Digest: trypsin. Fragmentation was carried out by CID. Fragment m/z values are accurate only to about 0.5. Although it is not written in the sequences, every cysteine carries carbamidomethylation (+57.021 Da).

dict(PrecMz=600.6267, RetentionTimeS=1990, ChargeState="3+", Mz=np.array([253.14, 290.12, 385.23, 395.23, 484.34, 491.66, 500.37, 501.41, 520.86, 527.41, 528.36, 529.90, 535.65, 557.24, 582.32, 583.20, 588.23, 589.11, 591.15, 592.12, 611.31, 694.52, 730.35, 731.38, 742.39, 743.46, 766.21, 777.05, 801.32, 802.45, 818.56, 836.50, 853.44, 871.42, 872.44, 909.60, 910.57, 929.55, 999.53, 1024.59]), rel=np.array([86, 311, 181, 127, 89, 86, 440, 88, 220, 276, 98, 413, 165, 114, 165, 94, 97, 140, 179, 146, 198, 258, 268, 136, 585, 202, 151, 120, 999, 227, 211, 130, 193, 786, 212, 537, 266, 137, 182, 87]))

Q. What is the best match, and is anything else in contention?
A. IRDVDMAKEMSEFTK (secure, 99%)

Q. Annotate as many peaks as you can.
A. 253.14 is b2-NH3, 385.23 is b3, 395.23 is y3, 484.34 is b4, 500.37 is y8++, 520.86 is b9-H2O++, 529.90 is b9++, 535.65 is y9++, 582.32 is b5-NH3, 611.31 is y5, 694.52 is b12-H2O++, 730.35 is b6, 731.38 is b6 isotope, 742.39 is y6, 743.46 is y6 isotope, 766.21 is y13++, 777.05 is b13++, 801.32 is b7, 802.45 is b7 isotope, 818.56 is b14-H2O++, 871.42 is y7, 872.44 is y7 isotope, 929.55 is b8, 999.53 is y8

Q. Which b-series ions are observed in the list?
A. b3, b4, b6, b7, b8, b9 and b13.